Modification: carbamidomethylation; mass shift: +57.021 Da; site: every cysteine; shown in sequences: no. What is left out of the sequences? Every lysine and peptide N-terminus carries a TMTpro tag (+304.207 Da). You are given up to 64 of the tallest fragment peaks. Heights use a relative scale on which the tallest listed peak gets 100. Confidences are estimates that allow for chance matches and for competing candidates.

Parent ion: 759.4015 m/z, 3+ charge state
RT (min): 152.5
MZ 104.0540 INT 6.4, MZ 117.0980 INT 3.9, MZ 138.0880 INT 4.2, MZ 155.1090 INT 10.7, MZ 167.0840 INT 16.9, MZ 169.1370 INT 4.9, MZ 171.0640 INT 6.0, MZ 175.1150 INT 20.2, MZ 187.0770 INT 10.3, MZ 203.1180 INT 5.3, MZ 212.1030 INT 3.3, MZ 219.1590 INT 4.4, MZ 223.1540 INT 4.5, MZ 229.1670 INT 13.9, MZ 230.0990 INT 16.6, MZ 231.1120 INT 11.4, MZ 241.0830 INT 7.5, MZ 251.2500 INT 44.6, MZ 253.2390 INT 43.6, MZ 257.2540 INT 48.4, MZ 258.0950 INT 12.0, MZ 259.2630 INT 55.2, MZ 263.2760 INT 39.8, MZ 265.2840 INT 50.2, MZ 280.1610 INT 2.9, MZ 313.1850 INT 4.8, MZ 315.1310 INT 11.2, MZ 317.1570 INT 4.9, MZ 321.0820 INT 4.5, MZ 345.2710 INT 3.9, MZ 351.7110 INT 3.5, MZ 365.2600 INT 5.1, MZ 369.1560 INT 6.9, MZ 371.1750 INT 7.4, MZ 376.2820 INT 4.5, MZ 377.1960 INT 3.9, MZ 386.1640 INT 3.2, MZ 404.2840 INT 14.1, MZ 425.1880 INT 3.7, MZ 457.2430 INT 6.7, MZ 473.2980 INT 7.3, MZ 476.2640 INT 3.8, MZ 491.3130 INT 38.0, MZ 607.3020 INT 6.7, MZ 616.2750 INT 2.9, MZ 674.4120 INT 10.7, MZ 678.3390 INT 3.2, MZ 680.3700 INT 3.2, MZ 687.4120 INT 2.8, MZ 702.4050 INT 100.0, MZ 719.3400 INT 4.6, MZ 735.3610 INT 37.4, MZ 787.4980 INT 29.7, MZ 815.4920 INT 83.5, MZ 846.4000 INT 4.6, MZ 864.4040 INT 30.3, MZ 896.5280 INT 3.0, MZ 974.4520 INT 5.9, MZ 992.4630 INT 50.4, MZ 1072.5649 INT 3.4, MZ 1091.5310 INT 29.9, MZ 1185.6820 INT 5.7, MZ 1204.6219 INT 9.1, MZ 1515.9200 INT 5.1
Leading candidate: VSPNLPCIVQEGAMVMAR (confident, 99%)
Mods: only the fixed ones
Calculated monoisotopic mass: 2275.1812 Da
Error: +0.7 ppm
Measured neutral mass: 2275.183 Da
Residues the ladder does not order: P3-N4, P6-C7, M16-R18
Explained peaks: 702.41: b4+ | 815.49: b5+ | 992.46: y9+ | 491.31: b2+ | 735.36: y7+ | 864.40: y8+ | 1091.53: y10+ | 787.50: a5+ | 404.28: b1+ | 315.13: int QEG | 674.41: a4+ | 1204.62: y11+ | 371.18: int LPC | 473.30: b2-H2O+ | 607.30: y5+ | 104.05: immonium M | 974.45: y9-H2O+ | 846.40: y8-H2O+ | 376.28: a1+ | 377.20: y3+ | 476.26: y4+ | 1072.56: b7+ | 212.10: int PN | 386.16: int QEGA | 678.34: y6+

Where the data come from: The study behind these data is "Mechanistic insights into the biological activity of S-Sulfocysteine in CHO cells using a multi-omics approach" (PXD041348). Species sampled: Cricetulus griseus. Protease for the digest: trypsin. Mass spectrometer: timsTOF Pro.